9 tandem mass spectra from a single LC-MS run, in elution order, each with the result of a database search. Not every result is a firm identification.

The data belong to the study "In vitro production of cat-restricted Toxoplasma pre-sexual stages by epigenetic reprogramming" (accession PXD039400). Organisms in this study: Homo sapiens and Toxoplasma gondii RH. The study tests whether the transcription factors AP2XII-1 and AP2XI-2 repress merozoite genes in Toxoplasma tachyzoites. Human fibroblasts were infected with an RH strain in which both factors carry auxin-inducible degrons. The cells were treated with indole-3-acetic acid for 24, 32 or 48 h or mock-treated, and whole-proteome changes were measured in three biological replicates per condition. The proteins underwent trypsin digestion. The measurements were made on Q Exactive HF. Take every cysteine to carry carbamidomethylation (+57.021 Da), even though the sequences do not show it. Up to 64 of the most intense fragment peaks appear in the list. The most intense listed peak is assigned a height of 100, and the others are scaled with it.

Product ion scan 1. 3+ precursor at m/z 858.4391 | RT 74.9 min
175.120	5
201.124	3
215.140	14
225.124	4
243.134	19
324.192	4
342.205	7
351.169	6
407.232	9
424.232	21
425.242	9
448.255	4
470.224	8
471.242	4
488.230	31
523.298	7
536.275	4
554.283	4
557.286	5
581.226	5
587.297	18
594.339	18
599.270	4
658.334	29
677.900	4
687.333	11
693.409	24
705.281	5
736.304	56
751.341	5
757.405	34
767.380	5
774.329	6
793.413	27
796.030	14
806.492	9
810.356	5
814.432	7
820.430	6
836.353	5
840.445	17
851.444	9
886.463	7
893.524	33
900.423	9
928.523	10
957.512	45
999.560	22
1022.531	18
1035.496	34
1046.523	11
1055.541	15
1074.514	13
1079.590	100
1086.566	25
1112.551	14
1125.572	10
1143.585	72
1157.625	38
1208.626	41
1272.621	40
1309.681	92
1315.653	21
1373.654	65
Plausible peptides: no reliable match

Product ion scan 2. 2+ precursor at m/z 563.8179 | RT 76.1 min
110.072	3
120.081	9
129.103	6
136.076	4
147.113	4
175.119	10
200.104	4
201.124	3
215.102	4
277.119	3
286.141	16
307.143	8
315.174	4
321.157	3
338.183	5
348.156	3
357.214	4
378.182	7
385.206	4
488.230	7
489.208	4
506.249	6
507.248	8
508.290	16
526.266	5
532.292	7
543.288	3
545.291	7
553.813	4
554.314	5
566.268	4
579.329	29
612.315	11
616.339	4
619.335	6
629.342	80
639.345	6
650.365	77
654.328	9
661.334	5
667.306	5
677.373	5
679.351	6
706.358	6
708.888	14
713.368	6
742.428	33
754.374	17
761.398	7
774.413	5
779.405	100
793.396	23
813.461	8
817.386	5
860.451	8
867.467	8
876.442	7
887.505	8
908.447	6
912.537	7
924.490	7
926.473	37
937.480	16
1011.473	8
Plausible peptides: unassigned

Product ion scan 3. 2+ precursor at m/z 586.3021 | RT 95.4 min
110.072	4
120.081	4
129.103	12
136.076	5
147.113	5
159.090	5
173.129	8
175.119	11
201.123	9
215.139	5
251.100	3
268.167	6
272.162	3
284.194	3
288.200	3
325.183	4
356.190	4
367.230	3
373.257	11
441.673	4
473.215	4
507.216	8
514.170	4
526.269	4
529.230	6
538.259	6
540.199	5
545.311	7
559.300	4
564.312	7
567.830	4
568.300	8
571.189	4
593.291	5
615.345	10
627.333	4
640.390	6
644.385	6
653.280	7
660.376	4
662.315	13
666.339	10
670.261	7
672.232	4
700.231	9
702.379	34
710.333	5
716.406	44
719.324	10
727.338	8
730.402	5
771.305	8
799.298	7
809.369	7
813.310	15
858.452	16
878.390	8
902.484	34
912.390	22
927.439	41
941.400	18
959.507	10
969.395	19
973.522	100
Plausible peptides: no peptide assigned

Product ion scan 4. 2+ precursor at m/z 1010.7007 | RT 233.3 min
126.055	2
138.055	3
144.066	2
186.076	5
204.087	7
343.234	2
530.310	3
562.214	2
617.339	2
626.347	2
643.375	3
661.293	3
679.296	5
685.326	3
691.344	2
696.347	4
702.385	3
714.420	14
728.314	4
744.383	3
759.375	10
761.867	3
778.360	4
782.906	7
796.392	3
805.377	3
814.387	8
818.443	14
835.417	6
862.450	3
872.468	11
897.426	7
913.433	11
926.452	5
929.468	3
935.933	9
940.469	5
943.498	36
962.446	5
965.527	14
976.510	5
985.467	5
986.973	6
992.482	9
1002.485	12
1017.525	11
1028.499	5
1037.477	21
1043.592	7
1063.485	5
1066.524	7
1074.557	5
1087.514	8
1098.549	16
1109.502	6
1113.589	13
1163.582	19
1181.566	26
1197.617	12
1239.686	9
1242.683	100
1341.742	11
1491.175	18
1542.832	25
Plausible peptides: none found

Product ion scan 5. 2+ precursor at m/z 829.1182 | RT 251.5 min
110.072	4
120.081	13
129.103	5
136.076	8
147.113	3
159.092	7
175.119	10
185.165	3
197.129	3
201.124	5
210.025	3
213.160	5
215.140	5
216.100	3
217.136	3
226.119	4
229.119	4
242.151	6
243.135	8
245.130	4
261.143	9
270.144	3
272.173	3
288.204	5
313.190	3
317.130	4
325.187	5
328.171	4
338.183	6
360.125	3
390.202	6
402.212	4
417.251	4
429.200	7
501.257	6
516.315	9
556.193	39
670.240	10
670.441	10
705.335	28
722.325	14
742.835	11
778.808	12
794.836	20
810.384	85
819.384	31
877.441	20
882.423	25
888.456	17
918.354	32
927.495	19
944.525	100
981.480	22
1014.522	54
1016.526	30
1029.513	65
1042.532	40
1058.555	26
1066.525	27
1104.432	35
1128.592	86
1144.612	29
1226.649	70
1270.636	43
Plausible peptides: not identified

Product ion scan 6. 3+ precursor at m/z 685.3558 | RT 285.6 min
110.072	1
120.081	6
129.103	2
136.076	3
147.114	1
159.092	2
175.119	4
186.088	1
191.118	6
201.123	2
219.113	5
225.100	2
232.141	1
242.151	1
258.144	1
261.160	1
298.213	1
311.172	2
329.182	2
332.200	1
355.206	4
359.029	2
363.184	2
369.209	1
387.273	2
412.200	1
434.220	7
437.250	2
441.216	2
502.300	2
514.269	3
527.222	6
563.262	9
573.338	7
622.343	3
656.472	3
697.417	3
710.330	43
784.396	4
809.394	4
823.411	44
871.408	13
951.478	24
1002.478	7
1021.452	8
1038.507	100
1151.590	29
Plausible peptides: no peptide assigned
A peptide near this m/z would explain some peaks: AFLSQIFEAMGR (2+), giving y1 175.119, b2 219.113, y2 232.141, y3 363.184, y4 434.220, y5 563.262, y6 710.330, y7 823.411, y8 951.478, y9 1038.507, y10 1151.590

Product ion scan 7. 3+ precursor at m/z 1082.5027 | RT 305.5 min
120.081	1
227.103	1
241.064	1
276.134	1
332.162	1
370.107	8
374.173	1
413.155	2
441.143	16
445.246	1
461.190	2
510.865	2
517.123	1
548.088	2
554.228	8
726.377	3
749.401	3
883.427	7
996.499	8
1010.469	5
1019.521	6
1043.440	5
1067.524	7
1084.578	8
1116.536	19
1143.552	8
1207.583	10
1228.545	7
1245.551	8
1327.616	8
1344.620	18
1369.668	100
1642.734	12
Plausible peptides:
1. EAFQDPAHTTFVCVCIPEFLSVYETER	60%
Labelled peaks:
1369.668 → y11
1116.536 → y18-NH3^2
1344.620 → b12
1245.551 → b11
1143.552 → y9
996.499 → y8
1327.616 → b12-NH3
1228.545 → b11-NH3
883.427 → y7
1043.440 → b18-NH3^2
374.173 → internal-PEF
120.081 → Imm-F
276.134 → internal-FQ
227.103 → internal-PE

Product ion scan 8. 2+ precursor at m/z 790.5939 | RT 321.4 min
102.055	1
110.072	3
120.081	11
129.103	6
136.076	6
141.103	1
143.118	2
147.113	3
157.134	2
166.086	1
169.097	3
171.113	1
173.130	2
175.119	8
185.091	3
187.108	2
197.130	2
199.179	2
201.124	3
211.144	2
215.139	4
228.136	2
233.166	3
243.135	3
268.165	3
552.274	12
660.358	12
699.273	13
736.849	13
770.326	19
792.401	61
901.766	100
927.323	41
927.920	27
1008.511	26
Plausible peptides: unassigned

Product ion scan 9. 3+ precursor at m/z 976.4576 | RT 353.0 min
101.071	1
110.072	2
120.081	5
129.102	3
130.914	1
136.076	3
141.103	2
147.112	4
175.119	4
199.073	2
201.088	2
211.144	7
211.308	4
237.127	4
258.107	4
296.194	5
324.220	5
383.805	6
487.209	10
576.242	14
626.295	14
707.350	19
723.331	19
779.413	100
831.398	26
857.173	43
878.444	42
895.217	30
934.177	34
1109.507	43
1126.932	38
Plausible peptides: unknown